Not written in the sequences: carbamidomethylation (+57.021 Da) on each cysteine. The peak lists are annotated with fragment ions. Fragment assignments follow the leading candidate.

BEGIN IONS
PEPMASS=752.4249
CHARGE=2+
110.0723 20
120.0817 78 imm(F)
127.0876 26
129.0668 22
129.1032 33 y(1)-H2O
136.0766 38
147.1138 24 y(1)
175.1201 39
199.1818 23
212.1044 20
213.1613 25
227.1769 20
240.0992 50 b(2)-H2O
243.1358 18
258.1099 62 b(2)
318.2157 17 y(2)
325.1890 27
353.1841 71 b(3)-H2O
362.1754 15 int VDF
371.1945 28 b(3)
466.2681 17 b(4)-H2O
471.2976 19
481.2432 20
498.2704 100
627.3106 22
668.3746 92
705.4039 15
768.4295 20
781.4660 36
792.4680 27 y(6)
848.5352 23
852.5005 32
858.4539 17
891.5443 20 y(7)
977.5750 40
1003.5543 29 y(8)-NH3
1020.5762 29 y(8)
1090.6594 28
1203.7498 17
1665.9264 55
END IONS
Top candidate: EQLLEVVDFLK(+43.01)K
ID confidence: strong
Other candidates: none
Molecular formula: C69H114N16O21 | Calculated mass: 1502.8344 Da | Precursor error: +0.5 ppm | Matched intensity: 38% | Bond coverage: 7 of 11 | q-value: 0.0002 | Precursor neutral mass: 1502.835 Da | Order not fixed by the main ion series: E1-Q2, V7-L10

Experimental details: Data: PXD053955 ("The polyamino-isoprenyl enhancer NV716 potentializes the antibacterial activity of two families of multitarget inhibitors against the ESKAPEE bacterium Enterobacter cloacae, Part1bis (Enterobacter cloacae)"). Source organism: Enterobacter cloacae. Proteins were digested with trypsin. The peptides were measured on Q Exactive Plus. Note that fragments of known charge are reported as if singly charged.